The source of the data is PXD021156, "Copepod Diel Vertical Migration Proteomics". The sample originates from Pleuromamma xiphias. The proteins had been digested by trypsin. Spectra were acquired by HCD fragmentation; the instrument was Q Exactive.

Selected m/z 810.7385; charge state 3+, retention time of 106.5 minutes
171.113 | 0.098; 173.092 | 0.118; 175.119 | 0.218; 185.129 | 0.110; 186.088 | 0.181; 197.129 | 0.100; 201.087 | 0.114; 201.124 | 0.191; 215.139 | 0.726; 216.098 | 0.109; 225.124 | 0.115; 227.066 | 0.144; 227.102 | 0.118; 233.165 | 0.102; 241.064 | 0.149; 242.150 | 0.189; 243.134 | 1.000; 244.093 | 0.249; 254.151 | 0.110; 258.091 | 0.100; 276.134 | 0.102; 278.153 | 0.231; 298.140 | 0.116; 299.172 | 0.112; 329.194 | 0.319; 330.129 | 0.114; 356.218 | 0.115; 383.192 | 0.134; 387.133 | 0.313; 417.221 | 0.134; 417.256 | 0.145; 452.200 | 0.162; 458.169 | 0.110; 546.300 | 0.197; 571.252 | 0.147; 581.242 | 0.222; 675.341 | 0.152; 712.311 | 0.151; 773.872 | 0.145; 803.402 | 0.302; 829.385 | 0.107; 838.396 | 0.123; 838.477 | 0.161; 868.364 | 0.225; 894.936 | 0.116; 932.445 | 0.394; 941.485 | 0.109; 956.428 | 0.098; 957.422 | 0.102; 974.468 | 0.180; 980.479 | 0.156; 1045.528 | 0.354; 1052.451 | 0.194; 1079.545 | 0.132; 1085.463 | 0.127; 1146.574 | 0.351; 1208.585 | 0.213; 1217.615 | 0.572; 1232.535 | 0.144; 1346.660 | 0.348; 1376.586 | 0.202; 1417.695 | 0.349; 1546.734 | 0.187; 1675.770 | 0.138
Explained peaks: nothing assigned
Leading candidate: no confident match
Precursor neutral mass: 2429.194 Da